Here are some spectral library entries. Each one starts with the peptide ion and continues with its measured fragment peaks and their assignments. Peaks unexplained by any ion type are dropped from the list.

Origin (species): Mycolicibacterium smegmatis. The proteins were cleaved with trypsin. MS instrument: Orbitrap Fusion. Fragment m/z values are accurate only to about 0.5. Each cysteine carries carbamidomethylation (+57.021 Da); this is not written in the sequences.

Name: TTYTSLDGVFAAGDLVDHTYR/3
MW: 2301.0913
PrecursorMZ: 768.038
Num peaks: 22
120.25 13 imm(F)
136.06 100 imm(Y)
175.18 43 y1
185.09 21 b2-H2O
203.14 24 b2
366.17 10 b3
439.19 9 y3
576.26 29 y4
609.49 8 y11(2+)
639.30 7 a6
683.05 27 y12(2+)
691.32 27 y5
761.10 12 y14(2+)
790.36 27 y6
791.42 10 y6 M+1
903.56 18 y7
1075.56 26 y9
1146.58 25 y10
1217.65 24 y11
1218.67 19 y11 M+1
1364.82 22 y12
1365.71 13 y12 M+1
Conf.: confident

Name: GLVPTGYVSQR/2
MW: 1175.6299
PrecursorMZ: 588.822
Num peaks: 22
136.02 8 imm(Y)
143.12 26 a2
158.08 5 y1-NH3
171.08 43 b2
175.12 18 y1
270.13 7 b3
286.22 5 y2-NH3
303.21 18 y2
373.20 5 y3-NH3
390.24 7 y3
454.41 30 y8(2+)
489.32 26 y4
490.34 6 y4 M+1
652.44 5 y5
709.39 40 y6
710.35 12 y6 M+1
810.42 31 y7
811.46 13 y7 M+1
889.48 4 y8-H2O
907.47 100 y8
908.47 32 y8 M+1
1006.55 3 y9
Conf.: confident